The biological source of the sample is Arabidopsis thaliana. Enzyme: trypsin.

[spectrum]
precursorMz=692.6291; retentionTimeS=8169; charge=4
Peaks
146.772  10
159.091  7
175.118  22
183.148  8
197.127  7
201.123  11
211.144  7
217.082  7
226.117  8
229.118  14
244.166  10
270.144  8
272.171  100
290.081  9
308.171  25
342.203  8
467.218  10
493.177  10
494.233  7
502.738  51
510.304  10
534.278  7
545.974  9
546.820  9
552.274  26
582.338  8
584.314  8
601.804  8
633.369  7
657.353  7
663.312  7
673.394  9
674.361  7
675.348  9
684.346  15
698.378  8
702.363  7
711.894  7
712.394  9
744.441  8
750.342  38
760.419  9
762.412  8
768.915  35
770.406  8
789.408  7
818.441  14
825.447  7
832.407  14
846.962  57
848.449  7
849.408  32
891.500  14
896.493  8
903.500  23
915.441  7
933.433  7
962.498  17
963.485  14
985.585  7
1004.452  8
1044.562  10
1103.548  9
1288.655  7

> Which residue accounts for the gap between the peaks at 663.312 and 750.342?
The residue mass of serine (S) is 87.032, which matches the gap of 87.030.

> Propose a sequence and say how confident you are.
VAHPLQPHLVATGTNVGIIVSEFDPR
Confidence: firm, 99%

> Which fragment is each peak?
y1 = 175.118; internal PL-CO = 183.148; internal PL = 211.144; internal SE = 217.082; internal QP = 226.117; y2 = 272.171; b3 = 308.171; b16^3 = 545.974; b10^2 = 546.820; b11^2 = 582.338; y5 = 663.312; b20^3 = 673.394; b14^2 = 711.894; b14^2 M+1 = 712.394; y6 = 750.342; b15^2 = 768.915; b16^2 = 818.441; b17^2 = 846.962; y7 = 849.408; b18^2 = 903.500; y8 = 962.498

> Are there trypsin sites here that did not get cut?
None.

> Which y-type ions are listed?
y1, y2, y5, y6, y7 and y8.

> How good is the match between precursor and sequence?
The theoretical m/z is 692.6277, which gives an error of +2.0 ppm.